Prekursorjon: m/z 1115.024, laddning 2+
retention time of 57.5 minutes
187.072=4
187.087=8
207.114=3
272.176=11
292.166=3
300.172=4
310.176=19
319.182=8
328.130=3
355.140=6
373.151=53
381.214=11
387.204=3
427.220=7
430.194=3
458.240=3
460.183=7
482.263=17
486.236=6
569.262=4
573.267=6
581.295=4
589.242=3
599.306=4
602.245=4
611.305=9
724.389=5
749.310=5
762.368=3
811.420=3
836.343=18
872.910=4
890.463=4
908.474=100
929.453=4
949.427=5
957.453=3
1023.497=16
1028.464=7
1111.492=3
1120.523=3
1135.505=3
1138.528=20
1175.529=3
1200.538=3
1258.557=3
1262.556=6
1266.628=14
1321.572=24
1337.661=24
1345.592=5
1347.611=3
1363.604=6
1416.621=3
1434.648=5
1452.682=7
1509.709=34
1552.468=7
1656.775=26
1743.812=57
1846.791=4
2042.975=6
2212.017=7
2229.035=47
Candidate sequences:
1. GEWISFGDTKDDPSLEAAYK 99%
Chemical formula: C100H145N23O35
Calculated monoisotopic mass: 2228.0273 Da
Intensity explained: 46%
Bond coverage: 10 of 19
Measured neutral mass: 2228.033 Da
Order taken from the database: G1-E2, T9-L15, E16-A17, Y19-K20
Matched peaks: 310.176 [y_2]; 381.214 [y_3]; 581.295 [y_5]; 1337.661 [y_12]; 1452.682 [y_13]; 1509.709 [y_14]; 1656.775 [y_15]; 1743.812 [y_16]; 2042.975 [y_18]; 187.072 [b_2]; 373.151 [b_3]; 486.236 [b_4]; 573.267 [b_5]; 292.166 [y_2-H2O]; 355.140 [b_3-H2O]; 458.240 [a_4]; 2229.035 [parent]; 387.204 [internal WIS]; 427.220 [internal PSLE]

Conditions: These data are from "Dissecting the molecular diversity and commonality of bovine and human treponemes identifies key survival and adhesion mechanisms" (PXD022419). The sample: organism: Treponema phagedenis; material: cell pellet. The proteins underwent trypsin digestion. The measurements were made on Q Exactive.